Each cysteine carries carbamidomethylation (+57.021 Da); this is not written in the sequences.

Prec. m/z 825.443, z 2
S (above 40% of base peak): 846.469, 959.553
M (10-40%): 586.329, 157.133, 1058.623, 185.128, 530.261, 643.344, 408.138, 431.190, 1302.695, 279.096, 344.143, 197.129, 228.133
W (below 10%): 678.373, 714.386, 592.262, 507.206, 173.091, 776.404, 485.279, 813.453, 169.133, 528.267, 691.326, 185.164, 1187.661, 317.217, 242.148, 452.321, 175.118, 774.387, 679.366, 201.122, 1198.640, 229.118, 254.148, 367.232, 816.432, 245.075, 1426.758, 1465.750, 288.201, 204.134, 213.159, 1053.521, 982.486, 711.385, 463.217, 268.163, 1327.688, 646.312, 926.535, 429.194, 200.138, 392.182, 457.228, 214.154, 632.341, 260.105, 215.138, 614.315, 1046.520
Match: ALYDQ[+0.9840]VLPAFDVLGK [0.99]
Elemental formula: C78H120N16O23; Theoretical neutral mass: 1648.8712 Da; Matched intensity: 62%; Cleavages seen: 9 of 14; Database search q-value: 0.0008; Neutral mass: 1648.871 Da
Peak labels: {"204.13": "y2", "317.22": "y3", "678.37": "y6", "846.47": "y8", "959.55": "y9", "1058.62": "y10", "1187.66": "y11", "1302.70": "y12", "1465.75": "y13", "185.13": "b2", "463.22": "b4", "592.26": "b5", "691.33": "b6", "157.13": "a2", "816.43": "precursor-H2O++", "185.16": "internal VL-CO", "201.12": "internal Q[+0.9840]V-CO", "213.16": "internal VL", "229.12": "internal Q[+0.9840]V", "245.08": "internal DQ[+0.9840]", "279.10": "internal YD", "344.14": "internal DQ[+0.9840]V", "392.18": "internal LYD", "408.14": "internal YDQ[+0.9840]", "431.19": "internal PAFD", "457.23": "internal DQ[+0.9840]VL", "507.21": "internal YDQ[+0.9840]V", "530.26": "internal PAFDV", "643.34": "internal PAFDVL"}

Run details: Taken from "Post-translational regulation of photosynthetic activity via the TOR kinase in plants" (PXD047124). This one is from Nicotiana benthamiana. Sample details: material: leaf; treatment: AZD-8055 (TOR inhibitor); dose: 10 µM. Enzyme: trypsin. Precursors were fragmented using HCD; instrument: Q Exactive.